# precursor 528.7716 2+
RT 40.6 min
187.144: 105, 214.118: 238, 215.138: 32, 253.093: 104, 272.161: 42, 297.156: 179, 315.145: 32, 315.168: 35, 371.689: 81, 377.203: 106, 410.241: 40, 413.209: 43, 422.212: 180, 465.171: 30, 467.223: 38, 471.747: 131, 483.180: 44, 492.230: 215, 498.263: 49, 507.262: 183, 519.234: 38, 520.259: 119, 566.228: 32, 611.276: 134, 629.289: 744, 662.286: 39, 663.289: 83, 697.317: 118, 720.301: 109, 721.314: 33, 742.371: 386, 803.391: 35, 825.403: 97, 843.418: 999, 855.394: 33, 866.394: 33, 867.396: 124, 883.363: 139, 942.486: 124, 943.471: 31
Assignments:
187.144,int. TI-CO
214.118,b2
215.138,int. TI
253.093,int. HD
297.156,b3-H2O
315.145,y5 2+
315.168,b3
371.689,y6 2+
377.203,y3
410.241,b4-H2O
413.209,y7-H2O 2+
422.212,y7 2+
467.223,int. TIHD
471.747,y8 2+
483.180,int. HDTE
492.230,y4
520.259,p-NH3 2+
611.276,y5-H2O
629.289,y5
742.371,y6
825.403,y7-H2O
843.418,y7
942.486,y8
Ranked matches:
1. (+43.01)-AVTIHDTEK (0.99)
PTMs: carbamylation on the N-terminus | Monoisotopic mass: 1055.5247 Da | Precursor error: +3.7 ppm | Bonds covered: 6 of 8 | Source protein: Ubiquitin-like modifier-activating enzyme 6 (UBA6, A0AVT1) | Measured neutral mass: 1055.529 Da | Residues the ladder does not order: T7-K9

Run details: The sample analysed here came from Homo sapiens. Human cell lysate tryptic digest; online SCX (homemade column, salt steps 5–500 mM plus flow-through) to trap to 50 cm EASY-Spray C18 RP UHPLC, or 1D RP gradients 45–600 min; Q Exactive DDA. Experimental condition: run type: fraction series; material: cell lysate tryptic digest; method: 2D SCX-RP UHPLC-MS/MS, long gradients; fraction: SCX 10 mM salt step. Peptides were generated by digestion with trypsin. Peptide fragmentation: HCD.